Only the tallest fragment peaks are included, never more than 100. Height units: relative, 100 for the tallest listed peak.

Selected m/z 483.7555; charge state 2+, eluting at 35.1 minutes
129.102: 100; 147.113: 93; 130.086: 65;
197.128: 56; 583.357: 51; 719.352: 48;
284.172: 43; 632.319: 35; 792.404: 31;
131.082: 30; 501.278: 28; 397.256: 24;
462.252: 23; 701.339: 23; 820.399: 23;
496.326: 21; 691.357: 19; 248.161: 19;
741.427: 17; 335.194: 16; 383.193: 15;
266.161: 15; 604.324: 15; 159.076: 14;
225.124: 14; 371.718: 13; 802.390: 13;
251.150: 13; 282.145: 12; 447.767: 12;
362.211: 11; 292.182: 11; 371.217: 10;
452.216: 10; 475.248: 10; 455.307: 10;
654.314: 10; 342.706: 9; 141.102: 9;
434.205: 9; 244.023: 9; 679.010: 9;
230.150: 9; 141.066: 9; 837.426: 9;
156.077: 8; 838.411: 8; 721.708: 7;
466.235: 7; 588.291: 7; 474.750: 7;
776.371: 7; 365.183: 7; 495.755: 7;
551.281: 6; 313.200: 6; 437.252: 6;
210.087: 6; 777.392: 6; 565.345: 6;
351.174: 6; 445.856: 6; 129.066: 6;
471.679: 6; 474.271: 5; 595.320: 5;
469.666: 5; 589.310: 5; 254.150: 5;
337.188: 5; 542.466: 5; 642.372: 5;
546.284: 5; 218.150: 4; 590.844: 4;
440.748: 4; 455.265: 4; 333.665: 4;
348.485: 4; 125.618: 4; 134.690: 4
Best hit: [+43.0058]-LRSTMSTK
Confidence: 0.85
Chemical formula: C38H71N13O14S | Theoretical neutral mass: 965.4964 Da | Precursor error: +0.0 ppm | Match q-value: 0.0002 | Precursor neutral mass: 965.496 Da | Residues whose order the peaks leave open: L1-R2, S3-T4
Peaks accounted for: 129.102 = a1; 130.086 = y1-NH3; 147.113 = y1; 230.150 = y2-H2O; 248.161 = y2; 313.200 = b2; 335.194 = y3; 351.174 = b6-H2O 2+; 466.235 = y4; 474.750 = p-H2O 2+; 475.248 = p-NH3 2+; 501.278 = b4; 604.324 = a5; 632.319 = b5; 654.314 = y6; 691.357 = a6; 701.339 = b6-H2O; 719.352 = b6; 792.404 = y7-H2O; 802.390 = b7-H2O; 820.399 = b7

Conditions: The protein sample was treated with trypsin for digestion. Acquisition: HCD on Orbitrap Exploris 480.